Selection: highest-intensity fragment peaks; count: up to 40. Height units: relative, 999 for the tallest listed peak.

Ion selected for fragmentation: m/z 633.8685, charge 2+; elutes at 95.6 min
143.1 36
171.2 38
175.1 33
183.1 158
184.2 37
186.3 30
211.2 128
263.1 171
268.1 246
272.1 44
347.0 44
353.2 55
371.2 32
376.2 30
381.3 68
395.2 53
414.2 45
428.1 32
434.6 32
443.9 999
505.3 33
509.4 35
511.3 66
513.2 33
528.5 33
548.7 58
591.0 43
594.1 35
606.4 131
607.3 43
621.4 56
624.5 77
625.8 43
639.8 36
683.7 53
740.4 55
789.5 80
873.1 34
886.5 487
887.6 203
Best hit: GLPLPPGMKLPF
Match confidence: 0.99
Mods: none
Calculated mass: 1265.7206 Da
Explained intensity: 63%
Bonds covered: 6 of 11
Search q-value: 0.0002
From protein: Nucleoid-associated protein BK022_10135 (BK022_10135, A0A1S1P191)
Organism: Methylorubrum extorquens
Residues the ladder does not order: G1-L2, P6-K9, P11-F12
Ion assignments: 263.1 = y_2 | 376.2 = y_3 | 789.5 = y_7 | 395.2 = y_7^2 | 886.5 = y_8 | 443.9 = y_8^2 | 171.2 = b_2 | 268.1 = b_3 | 381.3 = b_4 | 143.1 = a_2 | 353.2 = a_4 | 887.6 = y_8 isotope

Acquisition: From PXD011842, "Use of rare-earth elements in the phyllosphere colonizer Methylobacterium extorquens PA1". The material is from Methylorubrum extorquens PA1. Sample details: strain: PA1; material: bacterial cells; setting: in planta (Arabidopsis thaliana phyllosphere). Enzyme used for proteolysis: trypsin. Data were collected with HCD fragmentation on Orbitrap Fusion. The fragment scans are low resolution (about ±0.5 m/z).